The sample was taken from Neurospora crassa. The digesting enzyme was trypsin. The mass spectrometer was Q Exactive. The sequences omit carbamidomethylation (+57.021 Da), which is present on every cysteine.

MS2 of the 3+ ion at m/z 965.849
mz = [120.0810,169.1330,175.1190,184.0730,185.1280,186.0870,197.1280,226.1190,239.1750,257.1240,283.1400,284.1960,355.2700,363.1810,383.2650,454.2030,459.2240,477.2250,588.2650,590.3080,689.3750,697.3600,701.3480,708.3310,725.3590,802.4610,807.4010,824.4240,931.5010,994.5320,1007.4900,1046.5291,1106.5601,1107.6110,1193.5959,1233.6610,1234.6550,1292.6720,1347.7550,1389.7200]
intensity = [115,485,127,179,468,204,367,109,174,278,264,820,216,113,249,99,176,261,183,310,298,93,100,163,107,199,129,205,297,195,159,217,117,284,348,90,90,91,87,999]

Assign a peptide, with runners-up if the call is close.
{"LAVVPQGGNTGLVGGSVPVFDEIVLNMGR": "99%"}

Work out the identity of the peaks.
120.0810 → imm. F
169.1330 → VP-CO internal
175.1190 → y1
185.1280 → b2
186.0870 → QG internal
197.1280 → VP internal
226.1190 → PQ internal
283.1400 → PQG internal
284.1960 → b3
355.2700 → a4
363.1810 → y3
383.2650 → b4
454.2030 → PQGGN internal
459.2240 → PVFD internal
477.2250 → y4
588.2650 → PVFDE internal
590.3080 → y5
689.3750 → y6
701.3480 → PVFDEI internal
802.4610 → y7
931.5010 → y8
994.5320 → b11
1046.5291 → y9
1107.6110 → b12
1193.5959 → y10
1292.6720 → y11
1389.7200 → y12